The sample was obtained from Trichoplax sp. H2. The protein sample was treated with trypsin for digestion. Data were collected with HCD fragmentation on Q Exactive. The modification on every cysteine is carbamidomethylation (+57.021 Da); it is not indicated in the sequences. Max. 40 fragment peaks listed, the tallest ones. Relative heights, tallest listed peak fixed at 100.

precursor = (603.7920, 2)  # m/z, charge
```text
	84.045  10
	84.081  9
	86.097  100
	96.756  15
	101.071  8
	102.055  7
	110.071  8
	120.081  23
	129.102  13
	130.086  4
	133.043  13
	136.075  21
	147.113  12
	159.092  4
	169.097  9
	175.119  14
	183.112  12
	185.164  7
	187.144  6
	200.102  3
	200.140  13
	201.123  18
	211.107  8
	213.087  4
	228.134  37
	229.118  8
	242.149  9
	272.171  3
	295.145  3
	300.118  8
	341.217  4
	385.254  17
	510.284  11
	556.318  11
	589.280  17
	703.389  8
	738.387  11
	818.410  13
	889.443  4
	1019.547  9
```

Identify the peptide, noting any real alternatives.
[+42.0106]-TSSADFGNPLR (prob. 99%)

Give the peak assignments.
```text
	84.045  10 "?"
	84.081  9 "?"
	86.097  100 "immonium L/I"
	96.756  15 "?"
	101.071  8 "?"
	102.055  7 "?"
	110.071  8 "?"
	120.081  23 "immonium F"
	129.102  13 "?"
	130.086  4 "?"
	133.043  13 "?"
	136.075  21 "?"
	147.113  12 "?"
	159.092  4 "?"
	169.097  9 "?"
	175.119  14 "y1"
	183.112  12 "?"
	185.164  7 "?"
	187.144  6 "?"
	200.102  3 "?"
	200.140  13 "?"
	201.123  18 "?"
	211.107  8 "?"
	213.087  4 "b2-H2O"
	228.134  37 "?"
	229.118  8 "?"
	242.149  9 "?"
	272.171  3 "?"
	295.145  3 "?"
	300.118  8 "b3-H2O"
	341.217  4 "?"
	385.254  17 "y3"
	510.284  11 "?"
	556.318  11 "y5"
	589.280  17 "?"
	703.389  8 "y6"
	738.387  11 "?"
	818.410  13 "y7"
	889.443  4 "y8"
	1019.547  9 "?"
```